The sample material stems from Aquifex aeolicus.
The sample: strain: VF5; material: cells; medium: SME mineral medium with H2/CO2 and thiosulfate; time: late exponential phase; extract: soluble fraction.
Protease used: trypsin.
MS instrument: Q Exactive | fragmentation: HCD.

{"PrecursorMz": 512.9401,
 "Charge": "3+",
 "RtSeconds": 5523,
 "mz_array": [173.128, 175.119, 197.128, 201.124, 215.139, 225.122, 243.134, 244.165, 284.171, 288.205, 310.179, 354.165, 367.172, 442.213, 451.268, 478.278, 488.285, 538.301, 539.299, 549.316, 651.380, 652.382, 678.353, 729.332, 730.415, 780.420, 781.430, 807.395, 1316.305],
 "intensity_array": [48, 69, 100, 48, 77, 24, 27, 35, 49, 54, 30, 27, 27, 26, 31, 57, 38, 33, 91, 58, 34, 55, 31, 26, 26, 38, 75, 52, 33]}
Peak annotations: 175.119 -> y1; 478.278 -> y4; 488.285 -> b4; 549.316 -> y5; 678.353 -> y6; 730.415 -> b6; 807.395 -> y7
Peptide: KYPVLEEEAGFVR, near certain, 99%
Modifications: none; Chemical formula: C71H109N17O21; Calculated monoisotopic mass: 1535.7984 Da; Error: +0.1 ppm; Matched intensity: 25%; Cleavages seen: 6 of 12; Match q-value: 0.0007; Measured neutral mass: 1535.798 Da